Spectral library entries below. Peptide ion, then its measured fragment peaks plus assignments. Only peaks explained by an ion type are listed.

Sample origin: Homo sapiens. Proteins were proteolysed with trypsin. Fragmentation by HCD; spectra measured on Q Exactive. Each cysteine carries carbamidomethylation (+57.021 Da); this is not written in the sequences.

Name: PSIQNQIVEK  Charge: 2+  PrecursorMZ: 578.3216
84.0448 0.297 <immonium E-H2O>
84.0811 0.505 <immonium K-NH3>
86.0968 1.000 <immonium L/I>
101.0712 0.310 <immonium Q>
129.1022 0.452 <y1-H2O>
130.0863 0.212 <y1-NH3>
147.1125 0.549 <y1>
157.0970 0.481 <a2>
167.0811 0.248 <b2-H2O>
185.0914 0.748 <b2>
258.1438 0.367 <y2-H2O>
276.1568 0.251 <y2>
298.1741 0.168 <b3>
356.1928 0.229 <internal IQN>
375.2187 0.246 <y3>
484.2494 0.273 <internal IQNQ>
668.3326 0.171 <b6>
730.4025 0.331 <y6>
841.4304 0.165 <y7-NH3>
858.4680 0.204 <y7>
1058.5708 0.517 <y9>
Match confidence: firm, 99%

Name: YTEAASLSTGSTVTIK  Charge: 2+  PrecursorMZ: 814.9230
129.1012 0.265 <y1-H2O>
136.0752 0.675 <immonium Y>
147.1117 0.256 <y1>
173.0915 0.124 <internal EA-CO>
183.0759 0.136 <internal EA-H2O>
201.0861 0.183 <internal EA>
201.1228 0.149 <internal SL>
231.0964 0.194 <internal TE>
237.1223 0.375 <a2>
247.1073 0.589 <b2-H2O>
260.1965 0.171 <y2>
265.1170 0.336 <b2>
302.1337 0.352 <internal TEA>
361.2433 0.313 <y3>
373.1707 0.197 <internal TEAA>
376.1507 0.501 <b3-H2O>
394.1610 0.207 <b3>
447.1862 0.118 <b4-H2O>
460.3090 0.153 <y4>
465.1959 0.157 <b4>
705.4156 0.286 <y7>
806.4576 0.306 <y8>
893.4935 1.000 <y9>
1006.5801 0.425 <y10>
1093.6089 0.700 <y11>
1164.6429 0.489 <y12>
1235.6931 0.220 <y13>
1364.7212 0.159 <y14>
Match confidence: firm, 99%

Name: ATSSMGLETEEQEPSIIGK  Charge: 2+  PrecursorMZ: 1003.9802
147.1118 0.107 <y1>
173.0915 0.110 <b2>
185.0909 0.100 <internal PS>
186.1226 0.086 <y2-H2O>
201.1226 0.084 <internal SI>
204.1338 0.360 <y2>
242.1116 0.093 <b3-H2O>
258.1087 0.111 <internal EQ>
276.0990 0.079 <internal SMG>
280.1642 0.114 <internal PSI-H2O>
298.1749 0.201 <internal PSI>
317.2177 0.355 <y3>
329.1447 0.173 <b4-H2O>
387.1491 0.084 <internal EEQ>
411.2621 0.083 <internal PSII>
596.3721 0.068 <y6-H2O>
614.3871 1.000 <y6>
648.3013 0.087 <b7>
725.4214 0.075 <y7-H2O>
743.4285 0.174 <y7>
777.3454 0.123 <b8>
871.4932 0.095 <y8>
1000.5262 0.180 <y9>
1129.5696 0.147 <y10>
1230.6152 0.329 <y11>
1231.6157 0.337 <y11 13C>
1341.6351 0.117 <y12-H2O>
1359.6697 0.304 <y12>
1472.7633 0.111 <y13>
1512.7385 0.069 <y14-NH3>
1529.7659 0.304 <y14>
1660.7830 0.082 <y15>
Match confidence: firm, 99%

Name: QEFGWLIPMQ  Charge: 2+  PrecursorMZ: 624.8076
101.0703 0.098 <a1>
102.0546 0.058 <immonium E>
104.0523 0.078 <immonium M>
120.0801 0.642 <immonium F>
130.0490 0.392 <y1-NH3>
147.0755 1.000 <y1>
159.0904 0.397 <immonium W>
201.1044 0.827 <internal PM-CO>
205.0960 0.049 <internal FG>
216.1120 0.073 <internal GW-CO>
229.0988 0.619 <internal PM>
240.0958 0.065 <b2-H2O>
241.0798 0.064 <b2-NH3>
244.1075 0.171 <internal GW>
258.1064 0.131 <b2>
261.0886 0.048 <y2-NH3>
272.1739 0.079 <internal WL-CO>
278.1149 0.628 <y2>
300.1694 0.048 <internal WL>
357.1906 0.084 <internal GWL>
375.1673 0.786 <y3>
388.1475 0.087 <b3-NH3>
391.1727 0.203 <internal FGW>
405.1742 0.078 <b3>
445.1693 0.087 <b4-NH3>
504.2565 0.064 <internal FGWL>
620.2783 0.076 <a5>
630.2623 0.078 <b5-H2O>
631.2487 0.118 <b5-NH3>
648.2689 0.070 <b5>
743.3426 0.075 <b6-H2O>
761.3507 0.085 <b6>
Match confidence: firm, 99%